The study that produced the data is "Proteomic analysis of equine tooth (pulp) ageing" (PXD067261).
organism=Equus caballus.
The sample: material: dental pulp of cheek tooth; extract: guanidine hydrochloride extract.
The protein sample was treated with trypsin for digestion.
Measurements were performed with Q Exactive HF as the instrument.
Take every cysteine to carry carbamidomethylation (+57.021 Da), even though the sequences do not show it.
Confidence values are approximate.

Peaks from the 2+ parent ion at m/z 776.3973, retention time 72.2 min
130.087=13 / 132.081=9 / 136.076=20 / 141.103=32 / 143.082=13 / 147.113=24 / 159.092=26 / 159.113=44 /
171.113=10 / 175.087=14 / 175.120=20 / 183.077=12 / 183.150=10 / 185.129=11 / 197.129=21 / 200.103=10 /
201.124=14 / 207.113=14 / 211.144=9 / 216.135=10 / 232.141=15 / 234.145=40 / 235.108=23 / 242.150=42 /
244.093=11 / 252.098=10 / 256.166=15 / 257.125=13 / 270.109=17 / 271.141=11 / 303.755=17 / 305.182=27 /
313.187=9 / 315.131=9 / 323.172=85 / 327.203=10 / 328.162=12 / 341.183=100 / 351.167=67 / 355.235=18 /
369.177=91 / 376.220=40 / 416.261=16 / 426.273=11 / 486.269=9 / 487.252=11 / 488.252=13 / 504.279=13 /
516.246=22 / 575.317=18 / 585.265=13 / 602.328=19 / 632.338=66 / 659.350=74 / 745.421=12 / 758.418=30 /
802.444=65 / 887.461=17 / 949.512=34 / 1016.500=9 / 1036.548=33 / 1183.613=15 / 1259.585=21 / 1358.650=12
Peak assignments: 341.183 = a4, 369.177 = b4, 351.167 = b4-H2O, 632.338 = y7, 802.444 = y9, 376.220 = y4, 234.145 = y2, 949.512 = y10, 1036.548 = y11, 305.182 = y3, 147.113 = y1, 235.108 = internal FS, 516.246 = b5, 575.317 = y6, 270.109 = b3, 1183.613 = y12, 207.113 = internal FS-CO, 585.265 = b6-H2O, 130.087 = y1-NH3, 488.252 = a5, 504.279 = y5, 257.125 = internal GAQ, 745.421 = y8, 183.077 = b2, 328.162 = internal GAQA, 271.141 = internal AQA, 487.252 = y5-NH3, 171.113 = internal GL, 200.103 = internal AQ, 252.098 = b3-H2O, 216.135 = y2-H2O, 486.269 = y5-H2O
Shortlist:
1. (-17.03)-QASVFSFGLGAQAASK [0.99]
PTMs: cyclisation to pyroglutamate on the N-terminus | Molecular formula: C70H106N18O22 | Calculated monoisotopic mass: 1550.7729 Da | Mass error: +4.6 ppm | Source protein: Collagen alpha-3(VI) chain (COL6A3, A0A5F5PTP6) | Protein positions: 477-492 | Organism: Equus caballus | Observed mass: 1550.780 Da | Order not shown by the fragments: Q1-A2
Looks chimeric with: AAVLALWDKVNEEEVGGEALGR/3 at m/z 776.08, with 143.082 = b2, 175.120 = y1, 232.141 = y2, 242.150 = b3, 355.235 = b4, 416.261 = y4, 426.273 = b5, 602.328 = y6, 659.350 = y7, 758.418 = y8, 887.461 = y9, 1016.500 = y10, 1259.585 = y12, 1358.650 = y13